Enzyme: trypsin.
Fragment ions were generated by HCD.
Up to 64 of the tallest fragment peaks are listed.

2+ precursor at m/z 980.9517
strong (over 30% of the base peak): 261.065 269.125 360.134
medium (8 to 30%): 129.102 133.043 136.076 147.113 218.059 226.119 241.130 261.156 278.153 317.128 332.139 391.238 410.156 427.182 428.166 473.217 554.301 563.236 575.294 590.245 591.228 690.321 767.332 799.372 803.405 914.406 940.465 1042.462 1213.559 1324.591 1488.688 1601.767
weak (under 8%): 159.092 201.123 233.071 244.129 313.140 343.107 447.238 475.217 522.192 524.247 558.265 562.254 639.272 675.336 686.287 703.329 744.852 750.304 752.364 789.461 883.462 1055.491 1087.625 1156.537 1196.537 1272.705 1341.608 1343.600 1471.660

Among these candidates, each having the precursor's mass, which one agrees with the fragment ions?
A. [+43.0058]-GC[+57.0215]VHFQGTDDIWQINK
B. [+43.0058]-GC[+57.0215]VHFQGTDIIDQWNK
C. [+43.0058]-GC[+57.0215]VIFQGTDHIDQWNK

Answer: C
Number of matched b and y ions: 5 for A, 9 for B and 17 for C.

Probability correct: 99%
Peak identities:
mz,ion
147.113,y1
261.156,y2
447.238,y3
575.294,y4
690.321,y5
803.405,y6
940.465,y7
1055.491,y8
1156.537,y9
1213.559,y10
1341.608,y11
1488.688,y12
744.852,y12 2+
1601.767,y13
261.065,b2
360.134,b3
473.217,b4
129.102,y1-H2O
244.129,y2-NH3
558.265,y4-NH3
1196.537,y10-NH3
1324.591,y11-NH3
1471.660,y12-NH3
233.071,a2
332.139,a3
133.043,immonium C(cam)
159.092,immonium W